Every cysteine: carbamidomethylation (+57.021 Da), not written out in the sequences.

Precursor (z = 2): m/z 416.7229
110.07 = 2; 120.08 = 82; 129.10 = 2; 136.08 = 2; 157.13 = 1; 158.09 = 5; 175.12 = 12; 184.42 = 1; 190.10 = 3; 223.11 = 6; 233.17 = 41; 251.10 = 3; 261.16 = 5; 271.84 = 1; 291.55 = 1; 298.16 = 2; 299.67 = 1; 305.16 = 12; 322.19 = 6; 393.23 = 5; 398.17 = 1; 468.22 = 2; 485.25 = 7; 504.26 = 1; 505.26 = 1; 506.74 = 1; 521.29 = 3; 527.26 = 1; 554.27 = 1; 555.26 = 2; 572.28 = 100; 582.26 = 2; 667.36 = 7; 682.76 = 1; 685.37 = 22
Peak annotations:
- y1 +R, 175.12
- y2 +F, 322.19
- y3 +Y, 485.25
- y4 +S, 572.28
- y5 +L, 685.37
- b2 +FL, 261.16
- y1-NH3, 158.09
- y2-NH3, 305.16
- y3-NH3, 468.22
- y4-H2O, 554.27
- y4-NH3, 555.26
- y5-H2O, 667.36
- a2, 233.17
- int(SY-CO), 223.11
- int(SY), 251.10
- int(SYF), 398.17
- imm(F), 120.08
- imm(Y), 136.08
Candidates, best first:
* FLSYFR | 99%
Elemental formula: C42H57N9O9 | Calculated mass: 831.4279 Da | Mass error: +4.0 ppm | Explained intensity: 91%

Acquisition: The sample analysed here came from Homo sapiens. Enzyme used for proteolysis: trypsin. Dissociation method: HCD.